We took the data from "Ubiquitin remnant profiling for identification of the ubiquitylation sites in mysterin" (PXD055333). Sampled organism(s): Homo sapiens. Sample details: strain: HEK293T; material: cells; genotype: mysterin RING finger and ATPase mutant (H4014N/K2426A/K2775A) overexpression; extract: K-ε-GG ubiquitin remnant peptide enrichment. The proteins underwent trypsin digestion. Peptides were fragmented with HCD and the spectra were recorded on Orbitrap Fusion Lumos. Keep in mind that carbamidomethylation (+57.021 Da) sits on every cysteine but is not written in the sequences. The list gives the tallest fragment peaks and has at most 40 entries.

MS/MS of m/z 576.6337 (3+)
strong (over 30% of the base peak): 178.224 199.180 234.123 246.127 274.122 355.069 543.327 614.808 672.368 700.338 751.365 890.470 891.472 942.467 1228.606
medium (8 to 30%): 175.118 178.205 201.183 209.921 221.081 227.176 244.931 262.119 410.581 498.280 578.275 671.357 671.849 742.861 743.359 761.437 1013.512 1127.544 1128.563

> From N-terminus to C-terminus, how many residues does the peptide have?
14 amino acid residues.

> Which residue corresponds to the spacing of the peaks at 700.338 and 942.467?
The separation is 242.129, consistent with lysine (K) with a diglycine remnant of ubiquitin at residue mass 242.138.

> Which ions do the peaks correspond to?
175.118 (y1), 199.180 (a2), 227.176 (b2), 246.127 (IC-CO internal), 274.122 (IC internal), 498.280 (y4), 614.808 (y10(2+)), 671.357 (y11(2+)), 700.338 (y6), 742.861 (y12-NH3(2+)), 743.359 (y12-NH3(2+)+i), 751.365 (y12(2+)), 942.467 (y7), 1013.512 (y8), 1127.544 (y9), 1228.606 (y10)

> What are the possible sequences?
IICITNAK(gg)SDSHVR
Probability correct: 0.99

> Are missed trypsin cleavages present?
None were missed.

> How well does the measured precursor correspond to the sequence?
With a calculated m/z of 576.6334, the error comes to +0.5 ppm.

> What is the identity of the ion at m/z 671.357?
The peak at m/z 671.357 is the ion y11(2+), which here means the last 11 residues (ITNAKSDSHVR), charge 2+.